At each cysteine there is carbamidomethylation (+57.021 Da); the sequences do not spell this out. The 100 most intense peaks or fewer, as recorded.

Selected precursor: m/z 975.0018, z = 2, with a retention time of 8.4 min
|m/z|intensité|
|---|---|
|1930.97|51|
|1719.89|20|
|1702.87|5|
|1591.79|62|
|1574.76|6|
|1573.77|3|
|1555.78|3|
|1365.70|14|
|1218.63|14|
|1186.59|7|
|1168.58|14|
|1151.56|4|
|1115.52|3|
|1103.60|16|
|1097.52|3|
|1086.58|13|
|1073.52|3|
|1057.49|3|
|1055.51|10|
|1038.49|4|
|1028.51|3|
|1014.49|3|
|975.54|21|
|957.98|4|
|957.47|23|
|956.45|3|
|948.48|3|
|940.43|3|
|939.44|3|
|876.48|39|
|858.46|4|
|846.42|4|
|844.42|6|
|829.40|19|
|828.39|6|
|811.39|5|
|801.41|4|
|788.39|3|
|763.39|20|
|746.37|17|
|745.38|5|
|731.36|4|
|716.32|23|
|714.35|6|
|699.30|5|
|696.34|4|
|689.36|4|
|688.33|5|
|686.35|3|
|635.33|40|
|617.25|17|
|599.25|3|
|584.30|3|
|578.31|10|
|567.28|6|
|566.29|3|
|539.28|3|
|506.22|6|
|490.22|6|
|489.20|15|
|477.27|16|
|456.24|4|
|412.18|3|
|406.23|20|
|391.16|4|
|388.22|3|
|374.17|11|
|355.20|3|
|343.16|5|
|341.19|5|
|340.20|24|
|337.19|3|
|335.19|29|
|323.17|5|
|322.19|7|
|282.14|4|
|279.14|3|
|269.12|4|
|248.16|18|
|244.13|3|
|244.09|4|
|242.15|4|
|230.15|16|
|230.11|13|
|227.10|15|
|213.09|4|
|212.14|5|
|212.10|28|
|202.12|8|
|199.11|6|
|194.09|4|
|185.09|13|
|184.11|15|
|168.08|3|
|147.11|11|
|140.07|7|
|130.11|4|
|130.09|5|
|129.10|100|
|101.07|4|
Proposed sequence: QTKPEFDQVLQGTAASTK - high
Modified residues: none | Explained intensity: 68% | Backbone bonds with an ion: 14 of 17 | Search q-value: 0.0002 | Precursor neutral mass: 1947.989 Da | Stretches of unproven order: Q1-T2, P4-E5, Q8-V9
Annotation: 101.07 a1 | 129.10 y1-H2O | 130.09 y1-NH3 | 130.11 y1-H2O+i | 147.11 y1 | 199.11 int PE-CO | 202.12 a2 | 212.10 b2-H2O | 213.09 b2-NH3 | 227.10 int PE | 230.11 b2 | 230.15 y2-H2O | 242.15 int LQ | 244.09 int DQ | 244.13 int TAA | 248.16 y2 | 335.19 y3 | 337.19 int KPE-H2O | 340.20 b3-H2O | 343.16 int DQV | 355.20 int KPE | 374.17 int PEF | 388.22 y4-H2O | 391.16 int FDQ | 406.23 y4 | 456.24 int TKPE | 477.27 y5 | 489.20 int PEFD | 566.29 b5-H2O | 567.28 b5-NH3 | 578.31 y6 | 584.30 b5 | 635.33 y7 | 686.35 b12²⁺ | 714.35 b6-NH3 | 716.32 int PEFDQV | 745.38 y8-H2O | 746.37 y8-NH3 | 763.39 y8 | 828.39 b7-H2O | 876.48 y9 | 956.45 b8-H2O | 1055.51 b9-H2O | 1073.52 b9 | 1086.58 y11-NH3 | 1103.60 y11 | 1218.63 y12 | 1365.70 y13 | 1573.77 y15-H2O | 1574.76 y15-NH3 | 1591.79 y15 | 1702.87 y16-NH3 | 1719.89 y16

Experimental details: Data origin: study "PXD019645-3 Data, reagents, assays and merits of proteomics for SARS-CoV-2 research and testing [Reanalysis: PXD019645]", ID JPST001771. Sample conditions: material: cells. Enzyme: trypsin. Data were collected on Orbitrap Fusion Lumos.